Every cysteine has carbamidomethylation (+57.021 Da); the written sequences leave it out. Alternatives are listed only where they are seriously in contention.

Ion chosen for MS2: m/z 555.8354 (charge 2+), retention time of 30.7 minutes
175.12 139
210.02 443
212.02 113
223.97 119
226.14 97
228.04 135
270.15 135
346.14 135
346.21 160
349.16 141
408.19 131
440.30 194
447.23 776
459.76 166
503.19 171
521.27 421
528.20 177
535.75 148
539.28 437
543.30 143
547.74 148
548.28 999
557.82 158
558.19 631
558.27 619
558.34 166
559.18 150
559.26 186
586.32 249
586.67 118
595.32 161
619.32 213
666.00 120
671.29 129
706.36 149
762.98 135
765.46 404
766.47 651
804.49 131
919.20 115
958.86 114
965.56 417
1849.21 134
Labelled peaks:
346.21  y3
440.30  b4
765.46  b7
Sequence: VAIRPLDQAK [60%]
Precursor neutral mass: 1109.656 Da

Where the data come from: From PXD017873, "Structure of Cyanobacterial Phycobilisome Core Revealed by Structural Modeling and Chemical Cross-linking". organism=Synechocystis sp. PCC 6803 substr. GT-S. The study aims to model the structure of the cyanobacterial phycobilisome core and its coupling to the photosystems. Isolated phycobilisome core preparations were cross-linked with an isotope-coded cross-linker, and the cross-links were identified by mass spectrometry. The cross-link restraints were combined with homology modeling. The digesting enzyme was trypsin. Which instrument? Q Exactive HF.